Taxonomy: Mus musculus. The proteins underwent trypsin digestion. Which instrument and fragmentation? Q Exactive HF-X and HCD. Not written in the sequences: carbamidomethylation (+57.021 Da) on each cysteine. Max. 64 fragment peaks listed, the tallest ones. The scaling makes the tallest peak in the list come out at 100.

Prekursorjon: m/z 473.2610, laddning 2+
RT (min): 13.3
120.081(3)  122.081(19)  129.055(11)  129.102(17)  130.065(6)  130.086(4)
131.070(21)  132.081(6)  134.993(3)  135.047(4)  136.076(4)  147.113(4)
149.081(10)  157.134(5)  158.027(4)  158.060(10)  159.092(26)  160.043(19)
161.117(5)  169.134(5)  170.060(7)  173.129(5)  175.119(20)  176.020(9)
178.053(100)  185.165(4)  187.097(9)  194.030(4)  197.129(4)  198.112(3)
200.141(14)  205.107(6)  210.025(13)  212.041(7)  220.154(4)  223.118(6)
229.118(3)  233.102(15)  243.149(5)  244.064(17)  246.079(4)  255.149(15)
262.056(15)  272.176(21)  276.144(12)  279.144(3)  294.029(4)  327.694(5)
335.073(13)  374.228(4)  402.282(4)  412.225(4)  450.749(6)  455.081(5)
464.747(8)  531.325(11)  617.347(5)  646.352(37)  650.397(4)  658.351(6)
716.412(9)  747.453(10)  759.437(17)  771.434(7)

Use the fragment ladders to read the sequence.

Precursor (2+) at m/z 473.2610: neutral mass 944.507 Da.

y series, C-terminal residue first, counted from water plus a proton (19.018):
y1 175.119: +156.101 = R
y3 402.282: +227.163 = a gap consistent with K + V
y4 531.325: +129.043 = E
y5 646.352: +115.027 = D
y6 759.437: +113.085 = L/I
From the last y ion to the whole peptide (MH+): 186.08 = W

Reading, N- to C-terminus: WLDE[227.163 Da]R (unresolved stretches are given as masses). L is written for L/I.

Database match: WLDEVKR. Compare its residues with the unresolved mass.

227.163: VK, 227.163 by calculation
The peptide's calculated mass is 944.508 Da.

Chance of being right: 99%
Assignments:
  159.092 immonium W
  175.119 y1
  272.176 a2
  402.282 y3
  464.747 parent-NH3 2+
  531.325 y4
  646.352 y5
  759.437 y6